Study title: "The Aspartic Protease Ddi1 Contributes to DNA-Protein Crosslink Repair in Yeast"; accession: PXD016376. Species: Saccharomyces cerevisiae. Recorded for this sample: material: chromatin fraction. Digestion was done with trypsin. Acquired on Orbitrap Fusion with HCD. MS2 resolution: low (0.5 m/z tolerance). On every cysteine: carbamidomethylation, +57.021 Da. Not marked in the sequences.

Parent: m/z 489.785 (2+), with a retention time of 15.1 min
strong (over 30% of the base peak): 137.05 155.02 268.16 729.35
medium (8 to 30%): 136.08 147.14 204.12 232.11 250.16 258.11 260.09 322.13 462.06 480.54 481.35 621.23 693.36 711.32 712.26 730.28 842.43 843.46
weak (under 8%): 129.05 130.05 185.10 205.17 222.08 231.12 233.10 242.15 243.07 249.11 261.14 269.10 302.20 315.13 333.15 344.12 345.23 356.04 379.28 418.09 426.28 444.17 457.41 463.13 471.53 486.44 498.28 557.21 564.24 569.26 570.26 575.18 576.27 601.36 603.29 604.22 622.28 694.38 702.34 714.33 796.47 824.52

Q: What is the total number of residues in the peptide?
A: Peptide length = 8 residues.

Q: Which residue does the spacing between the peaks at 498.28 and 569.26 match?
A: Observed 70.98, residue mass 71.04, matched to alanine (A).

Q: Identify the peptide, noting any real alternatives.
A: K[Label:13C(6)15N(2)]LCATELK[Label:13C(6)15N(2)]
Match probability: 99%

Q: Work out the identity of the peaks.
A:
y1-H2O: 137.05
y1: 155.02
a2: 222.08
b2-H2O: 232.11
b2: 250.16
y2: 268.16
y3-H2O: 379.28
y4: 498.28
b5-H2O: 564.24
y5: 569.26
y5 iso1: 570.26
b6-H2O: 693.36
b6: 711.32
y6: 729.35
y6 iso1: 730.28
y7: 842.43